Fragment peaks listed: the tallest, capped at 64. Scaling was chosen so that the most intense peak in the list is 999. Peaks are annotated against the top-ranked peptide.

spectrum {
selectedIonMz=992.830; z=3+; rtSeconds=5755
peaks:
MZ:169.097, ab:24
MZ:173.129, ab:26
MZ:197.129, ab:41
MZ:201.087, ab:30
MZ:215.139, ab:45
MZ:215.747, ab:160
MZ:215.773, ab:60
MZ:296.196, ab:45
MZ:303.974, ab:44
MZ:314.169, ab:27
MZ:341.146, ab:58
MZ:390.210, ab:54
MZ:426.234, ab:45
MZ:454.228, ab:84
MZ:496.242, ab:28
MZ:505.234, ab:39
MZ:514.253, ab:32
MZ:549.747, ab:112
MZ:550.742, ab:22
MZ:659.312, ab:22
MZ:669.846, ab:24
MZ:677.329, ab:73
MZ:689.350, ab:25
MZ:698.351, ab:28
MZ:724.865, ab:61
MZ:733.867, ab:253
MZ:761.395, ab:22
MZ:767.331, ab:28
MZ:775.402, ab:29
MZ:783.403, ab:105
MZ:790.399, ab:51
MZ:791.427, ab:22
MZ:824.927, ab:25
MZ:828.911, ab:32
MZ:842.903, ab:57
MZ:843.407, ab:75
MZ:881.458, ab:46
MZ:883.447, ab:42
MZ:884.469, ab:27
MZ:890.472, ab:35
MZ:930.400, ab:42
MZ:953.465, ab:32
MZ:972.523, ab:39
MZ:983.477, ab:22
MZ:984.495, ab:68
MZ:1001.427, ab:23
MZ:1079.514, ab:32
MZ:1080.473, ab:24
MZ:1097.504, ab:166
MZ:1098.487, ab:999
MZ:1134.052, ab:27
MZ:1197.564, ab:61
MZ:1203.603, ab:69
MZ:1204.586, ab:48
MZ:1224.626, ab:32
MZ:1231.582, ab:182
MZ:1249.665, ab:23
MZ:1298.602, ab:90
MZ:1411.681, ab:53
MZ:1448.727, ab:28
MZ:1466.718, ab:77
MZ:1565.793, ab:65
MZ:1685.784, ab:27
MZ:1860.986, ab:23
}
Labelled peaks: {"y3+ +SQR": 390.210, "y4+ +D": 505.234, "y6+ +FN(+0.98)": 767.331, "y7+ +Y": 930.400, "y8+ +A": 1001.427, "y9+ +P": 1098.487, "y9++": 549.747, "y10+ +V": 1197.564, "y11+ +T": 1298.602, "y12+ +I": 1411.681, "b3+ +EIA": 314.169, "b5+ +EA": 514.253, "b7+ +YL": 790.399, "b9+ +GH": 984.495, "b13++": 698.351, "b14+ +A": 1466.718, "b14++": 733.867, "b15+ +V": 1565.793, "b15++": 783.403, "b17++ +IT": 890.472, "y9-H2O+": 1080.473, "b5-H2O+": 496.242, "b6-H2O+": 659.312, "b13-H2O++": 689.350, "b14-H2O+": 1448.727, "b14-H2O++": 724.865, "b17-H2O++": 881.458, "b18-H2O+": 1860.986, "a2+": 215.139, "int(PA)": 169.097, "int(PV)": 197.129, "int(AE)": 201.087}
Possible peptides:
1. EIAEAYLGHPVTNAVITVPAYFN(+0.98)DSQR, 95%
PTMs: deamidation on N23
Bonds covered: 15 of 26

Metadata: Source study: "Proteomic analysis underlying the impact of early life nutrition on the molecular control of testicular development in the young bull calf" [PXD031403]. organism=Bos taurus. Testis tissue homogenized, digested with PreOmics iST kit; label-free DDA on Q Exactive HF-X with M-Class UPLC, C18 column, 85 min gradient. Proteolysis: trypsin. The fragments were produced by HCD.